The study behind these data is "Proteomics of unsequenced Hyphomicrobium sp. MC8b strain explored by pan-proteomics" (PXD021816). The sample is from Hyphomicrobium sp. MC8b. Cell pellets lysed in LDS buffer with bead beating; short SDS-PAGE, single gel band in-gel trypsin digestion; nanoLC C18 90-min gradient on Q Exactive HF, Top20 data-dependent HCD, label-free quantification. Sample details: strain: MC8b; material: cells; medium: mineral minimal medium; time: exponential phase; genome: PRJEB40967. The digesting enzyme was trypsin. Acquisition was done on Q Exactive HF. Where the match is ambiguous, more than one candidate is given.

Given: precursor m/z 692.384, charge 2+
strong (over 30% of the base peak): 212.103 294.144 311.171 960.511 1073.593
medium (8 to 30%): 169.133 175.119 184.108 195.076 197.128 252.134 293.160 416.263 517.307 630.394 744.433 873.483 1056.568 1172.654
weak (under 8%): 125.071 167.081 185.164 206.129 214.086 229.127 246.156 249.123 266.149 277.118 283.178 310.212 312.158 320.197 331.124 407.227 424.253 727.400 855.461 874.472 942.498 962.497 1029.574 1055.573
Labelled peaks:
| m/z | ion |
|---|---|
| 175.119 | y1 |
| 246.156 | y2 |
| 416.263 | y4 |
| 517.307 | y5 |
| 630.394 | y6 |
| 744.433 | y7 |
| 873.483 | y8 |
| 960.511 | y9 |
| 1073.593 | y10 |
| 1172.654 | y11 |
| 212.103 | b2 |
| 311.171 | b3 |
| 424.253 | b4 |
| 229.127 | y2-17 |
| 727.400 | y7-17 |
| 855.461 | y8-18 |
| 942.498 | y9-18 |
| 1055.573 | y10-18 |
| 1056.568 | y10-17 |
| 195.076 | b2-17 |
| 293.160 | b3-18 |
| 294.144 | b3-17 |
| 407.227 | b4-17 |
| 184.108 | a2 |
| 283.178 | a3 |
| 169.133 | internal PV-28 |
| 197.128 | internal PV |
| 310.212 | internal PVL |
| 331.124 | internal SEN |
Best hit: NPVLSENLTGLAR
Match probability: 99%
Could also be: none in contention
Mods: none
Formula: C59H102N18O20
Monoisotopic mass: 1382.7518 Da
Backbone bonds with an ion: 10 of 12
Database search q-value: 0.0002
Protein: Adenylosuccinate lyase (SAMN04488557_1209, A0A1I7N3M6)
Observed mass: 1382.753 Da
Residues the ladder does not order: N1-P2, G10-L11